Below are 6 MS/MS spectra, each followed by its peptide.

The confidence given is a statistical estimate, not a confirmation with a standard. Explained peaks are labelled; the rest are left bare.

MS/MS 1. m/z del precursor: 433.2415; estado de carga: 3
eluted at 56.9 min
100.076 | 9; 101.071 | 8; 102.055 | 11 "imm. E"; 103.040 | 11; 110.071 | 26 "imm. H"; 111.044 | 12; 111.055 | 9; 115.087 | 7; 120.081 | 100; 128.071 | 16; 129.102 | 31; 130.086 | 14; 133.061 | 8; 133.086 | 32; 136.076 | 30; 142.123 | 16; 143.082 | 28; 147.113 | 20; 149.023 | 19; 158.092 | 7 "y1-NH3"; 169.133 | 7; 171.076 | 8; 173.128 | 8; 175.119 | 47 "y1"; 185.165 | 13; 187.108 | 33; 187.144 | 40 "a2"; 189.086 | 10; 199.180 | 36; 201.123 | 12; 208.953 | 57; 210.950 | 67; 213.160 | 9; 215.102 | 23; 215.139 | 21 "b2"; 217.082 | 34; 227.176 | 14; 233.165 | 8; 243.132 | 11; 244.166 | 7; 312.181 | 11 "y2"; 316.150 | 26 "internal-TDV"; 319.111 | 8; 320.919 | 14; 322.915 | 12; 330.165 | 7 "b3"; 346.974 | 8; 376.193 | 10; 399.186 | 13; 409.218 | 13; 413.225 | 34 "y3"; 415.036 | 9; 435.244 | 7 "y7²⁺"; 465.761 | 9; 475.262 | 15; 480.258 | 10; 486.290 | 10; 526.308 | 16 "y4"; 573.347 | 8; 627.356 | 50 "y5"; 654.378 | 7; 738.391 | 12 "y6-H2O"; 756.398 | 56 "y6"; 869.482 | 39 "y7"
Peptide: ITDVLETITHR, 99%
Theoretical neutral mass: 1296.7038 Da | Backbone bonds with an ion: 9 of 10 | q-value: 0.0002 | Organism: Drosophila melanogaster

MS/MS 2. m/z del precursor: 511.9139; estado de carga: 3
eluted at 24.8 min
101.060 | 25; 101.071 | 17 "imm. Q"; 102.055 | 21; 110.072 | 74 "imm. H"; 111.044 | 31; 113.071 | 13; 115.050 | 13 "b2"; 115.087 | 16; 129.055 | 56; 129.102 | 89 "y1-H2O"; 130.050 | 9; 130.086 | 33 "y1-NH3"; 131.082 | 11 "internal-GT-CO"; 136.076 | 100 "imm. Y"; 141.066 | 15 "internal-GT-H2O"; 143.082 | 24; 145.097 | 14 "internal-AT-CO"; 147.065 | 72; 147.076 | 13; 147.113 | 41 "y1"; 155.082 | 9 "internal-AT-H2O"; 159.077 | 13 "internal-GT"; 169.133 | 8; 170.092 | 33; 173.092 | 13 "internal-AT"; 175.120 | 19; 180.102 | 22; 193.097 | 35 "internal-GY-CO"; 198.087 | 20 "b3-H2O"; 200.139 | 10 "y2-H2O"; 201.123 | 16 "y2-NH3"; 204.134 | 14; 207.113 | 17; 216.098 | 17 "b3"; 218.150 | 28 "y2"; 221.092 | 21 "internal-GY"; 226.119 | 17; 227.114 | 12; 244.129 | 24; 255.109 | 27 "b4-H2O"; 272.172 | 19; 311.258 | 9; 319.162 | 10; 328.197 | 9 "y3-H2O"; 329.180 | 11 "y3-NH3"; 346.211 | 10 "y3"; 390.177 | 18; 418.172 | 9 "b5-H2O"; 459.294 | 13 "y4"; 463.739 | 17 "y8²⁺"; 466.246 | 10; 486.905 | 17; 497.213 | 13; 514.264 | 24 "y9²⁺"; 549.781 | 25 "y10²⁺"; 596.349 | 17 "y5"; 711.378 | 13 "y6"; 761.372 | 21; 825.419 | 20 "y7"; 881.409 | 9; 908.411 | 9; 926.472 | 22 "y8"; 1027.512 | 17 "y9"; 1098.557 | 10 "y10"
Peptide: GGTGYATTNDHLQAK, 99%
Theoretical neutral mass: 1532.7219 Da | Backbone bonds with an ion: 12 of 14 | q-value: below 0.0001 | Organism: Drosophila melanogaster

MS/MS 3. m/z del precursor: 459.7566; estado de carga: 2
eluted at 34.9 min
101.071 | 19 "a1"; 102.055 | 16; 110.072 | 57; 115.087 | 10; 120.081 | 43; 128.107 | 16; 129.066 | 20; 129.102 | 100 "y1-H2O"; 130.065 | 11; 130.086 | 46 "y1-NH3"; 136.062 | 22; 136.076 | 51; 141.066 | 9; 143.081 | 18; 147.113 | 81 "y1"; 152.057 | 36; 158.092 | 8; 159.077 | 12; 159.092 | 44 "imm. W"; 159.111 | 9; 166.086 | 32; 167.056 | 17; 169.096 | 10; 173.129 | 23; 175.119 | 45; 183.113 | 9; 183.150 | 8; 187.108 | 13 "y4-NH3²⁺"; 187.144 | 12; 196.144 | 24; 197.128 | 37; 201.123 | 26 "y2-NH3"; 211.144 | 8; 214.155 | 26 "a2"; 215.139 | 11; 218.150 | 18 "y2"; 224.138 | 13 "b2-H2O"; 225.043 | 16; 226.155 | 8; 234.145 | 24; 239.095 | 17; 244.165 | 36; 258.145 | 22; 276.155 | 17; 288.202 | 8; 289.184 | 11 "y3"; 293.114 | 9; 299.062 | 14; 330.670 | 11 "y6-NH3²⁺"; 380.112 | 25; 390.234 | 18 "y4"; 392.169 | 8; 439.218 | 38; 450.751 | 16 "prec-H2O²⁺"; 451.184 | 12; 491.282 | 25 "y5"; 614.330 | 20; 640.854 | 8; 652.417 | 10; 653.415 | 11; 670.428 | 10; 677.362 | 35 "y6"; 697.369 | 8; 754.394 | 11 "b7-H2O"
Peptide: QIWTTAAK, 99%
Theoretical neutral mass: 917.4971 Da | Backbone bonds with an ion: 6 of 7 | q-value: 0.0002 | Organism: Drosophila melanogaster

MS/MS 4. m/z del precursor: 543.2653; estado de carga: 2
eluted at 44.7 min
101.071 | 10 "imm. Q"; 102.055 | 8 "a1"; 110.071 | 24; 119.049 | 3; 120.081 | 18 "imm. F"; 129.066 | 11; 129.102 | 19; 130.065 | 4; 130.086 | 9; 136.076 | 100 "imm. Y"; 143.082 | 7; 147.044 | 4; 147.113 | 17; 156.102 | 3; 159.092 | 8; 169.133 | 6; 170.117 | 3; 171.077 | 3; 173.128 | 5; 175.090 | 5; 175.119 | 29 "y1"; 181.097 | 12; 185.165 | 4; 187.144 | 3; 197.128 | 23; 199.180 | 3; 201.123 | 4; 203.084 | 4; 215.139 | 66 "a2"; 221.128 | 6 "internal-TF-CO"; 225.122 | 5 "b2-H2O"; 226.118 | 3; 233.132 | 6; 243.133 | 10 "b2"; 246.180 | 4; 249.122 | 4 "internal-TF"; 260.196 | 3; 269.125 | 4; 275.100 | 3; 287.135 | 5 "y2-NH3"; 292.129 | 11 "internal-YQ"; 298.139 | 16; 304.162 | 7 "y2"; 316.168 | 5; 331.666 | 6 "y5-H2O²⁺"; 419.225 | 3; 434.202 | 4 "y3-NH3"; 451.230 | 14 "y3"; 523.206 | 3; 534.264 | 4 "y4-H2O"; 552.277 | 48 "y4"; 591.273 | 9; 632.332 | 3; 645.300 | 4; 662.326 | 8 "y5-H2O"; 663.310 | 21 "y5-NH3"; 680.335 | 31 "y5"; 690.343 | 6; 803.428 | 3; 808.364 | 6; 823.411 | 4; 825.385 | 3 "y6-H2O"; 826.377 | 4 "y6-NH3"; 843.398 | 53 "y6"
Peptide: EIYQTFER, 99%
Theoretical neutral mass: 1084.5189 Da | Backbone bonds with an ion: 6 of 7 | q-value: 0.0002 | Organism: Drosophila melanogaster

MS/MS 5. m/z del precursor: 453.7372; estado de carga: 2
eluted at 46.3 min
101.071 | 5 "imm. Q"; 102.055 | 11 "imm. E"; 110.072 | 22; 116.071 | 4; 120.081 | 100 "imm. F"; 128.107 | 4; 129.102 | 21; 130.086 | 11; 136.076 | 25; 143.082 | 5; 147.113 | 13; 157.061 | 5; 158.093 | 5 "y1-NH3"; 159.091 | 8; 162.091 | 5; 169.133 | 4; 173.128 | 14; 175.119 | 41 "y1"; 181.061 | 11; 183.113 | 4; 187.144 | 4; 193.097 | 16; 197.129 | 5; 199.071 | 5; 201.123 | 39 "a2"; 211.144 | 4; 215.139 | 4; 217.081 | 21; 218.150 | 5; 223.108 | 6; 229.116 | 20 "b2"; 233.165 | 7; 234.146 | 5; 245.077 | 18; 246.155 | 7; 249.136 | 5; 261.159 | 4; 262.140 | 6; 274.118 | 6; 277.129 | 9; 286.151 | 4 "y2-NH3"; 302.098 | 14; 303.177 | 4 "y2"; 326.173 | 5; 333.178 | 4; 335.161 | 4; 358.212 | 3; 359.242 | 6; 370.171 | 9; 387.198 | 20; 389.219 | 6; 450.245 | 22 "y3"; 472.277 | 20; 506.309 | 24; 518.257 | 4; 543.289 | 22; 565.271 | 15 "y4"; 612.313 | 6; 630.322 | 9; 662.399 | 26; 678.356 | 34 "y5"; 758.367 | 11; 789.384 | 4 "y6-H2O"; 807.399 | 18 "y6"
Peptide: VELDFQR, 99%
Theoretical neutral mass: 905.4607 Da | Backbone bonds with an ion: 6 of 6 | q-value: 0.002 | Organism: Drosophila melanogaster

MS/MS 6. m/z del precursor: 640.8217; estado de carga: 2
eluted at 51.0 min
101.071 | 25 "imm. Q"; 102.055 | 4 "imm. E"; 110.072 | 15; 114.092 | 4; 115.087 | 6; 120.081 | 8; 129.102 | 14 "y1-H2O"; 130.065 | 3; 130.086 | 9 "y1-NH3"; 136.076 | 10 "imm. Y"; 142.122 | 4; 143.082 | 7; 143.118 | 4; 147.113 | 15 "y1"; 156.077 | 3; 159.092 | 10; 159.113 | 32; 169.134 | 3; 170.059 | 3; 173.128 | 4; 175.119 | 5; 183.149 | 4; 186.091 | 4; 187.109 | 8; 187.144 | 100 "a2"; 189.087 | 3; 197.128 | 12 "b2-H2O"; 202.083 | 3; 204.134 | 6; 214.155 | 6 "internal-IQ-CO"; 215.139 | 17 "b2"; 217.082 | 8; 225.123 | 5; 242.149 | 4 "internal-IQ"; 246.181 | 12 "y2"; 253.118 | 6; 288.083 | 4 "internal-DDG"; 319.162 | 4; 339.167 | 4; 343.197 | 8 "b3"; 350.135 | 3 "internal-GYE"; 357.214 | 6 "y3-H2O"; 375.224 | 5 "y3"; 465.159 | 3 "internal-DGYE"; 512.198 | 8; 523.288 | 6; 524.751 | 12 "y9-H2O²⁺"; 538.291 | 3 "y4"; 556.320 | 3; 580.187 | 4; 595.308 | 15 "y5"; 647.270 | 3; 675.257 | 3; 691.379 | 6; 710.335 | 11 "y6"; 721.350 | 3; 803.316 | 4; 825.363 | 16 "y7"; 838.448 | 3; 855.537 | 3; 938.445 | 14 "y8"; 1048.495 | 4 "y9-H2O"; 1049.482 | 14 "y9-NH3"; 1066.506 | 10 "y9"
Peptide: TIQLDDGYEVK, 99%
Theoretical neutral mass: 1279.6296 Da | Backbone bonds with an ion: 9 of 10 | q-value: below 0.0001 | Organism: Drosophila melanogaster

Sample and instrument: Organism of origin: Drosophila melanogaster. Enzymatic digestion was performed using trypsin. Spectra were acquired by HCD fragmentation; the instrument was Q Exactive.